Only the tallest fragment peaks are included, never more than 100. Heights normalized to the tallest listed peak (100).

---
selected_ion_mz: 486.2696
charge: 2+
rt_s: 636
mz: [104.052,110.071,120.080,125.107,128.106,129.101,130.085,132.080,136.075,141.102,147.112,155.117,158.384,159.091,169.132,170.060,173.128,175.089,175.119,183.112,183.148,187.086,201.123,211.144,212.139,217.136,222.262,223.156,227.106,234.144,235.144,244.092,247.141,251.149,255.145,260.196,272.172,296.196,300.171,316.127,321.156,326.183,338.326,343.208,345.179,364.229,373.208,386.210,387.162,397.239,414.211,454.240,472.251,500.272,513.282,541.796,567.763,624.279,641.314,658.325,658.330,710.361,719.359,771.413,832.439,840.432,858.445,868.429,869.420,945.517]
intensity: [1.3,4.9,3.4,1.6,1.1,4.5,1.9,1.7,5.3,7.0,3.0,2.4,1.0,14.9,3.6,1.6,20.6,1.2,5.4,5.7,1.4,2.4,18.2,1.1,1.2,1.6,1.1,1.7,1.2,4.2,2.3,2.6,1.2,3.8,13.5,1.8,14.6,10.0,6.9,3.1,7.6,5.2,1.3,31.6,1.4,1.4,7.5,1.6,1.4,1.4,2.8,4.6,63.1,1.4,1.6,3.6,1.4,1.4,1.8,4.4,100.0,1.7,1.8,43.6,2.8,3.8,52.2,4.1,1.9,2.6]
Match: LSLWEAPR
Confidence: 99%
Modifications: none
Chemical formula: C45H70N12O12
Monoisotopic mass: 970.5236 Da
Matched intensity: 78%
Peaks accounted for: y5+ 658.330, y4+ 472.251, y7+ 858.445, y6+ 771.413, y3+ 343.208, a2+ 173.128, b2+ 201.123, Imm-W 159.091, y2+ 272.172, y2-NH3+ 255.145, b3-H2O+ 296.196, y5-NH3++ 321.156, internal LW 300.171, b2-H2O+ 183.112, y1+ 175.119, y3-NH3+ 326.183, y4-H2O+ 454.240, y7-H2O+ 840.432, internal WE 316.127, y6++ 386.210

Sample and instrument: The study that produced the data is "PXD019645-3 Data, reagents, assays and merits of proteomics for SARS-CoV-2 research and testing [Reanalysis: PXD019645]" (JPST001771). Sample details: material: cells. The digest was prepared with trypsin. Spectra from Orbitrap Fusion Lumos.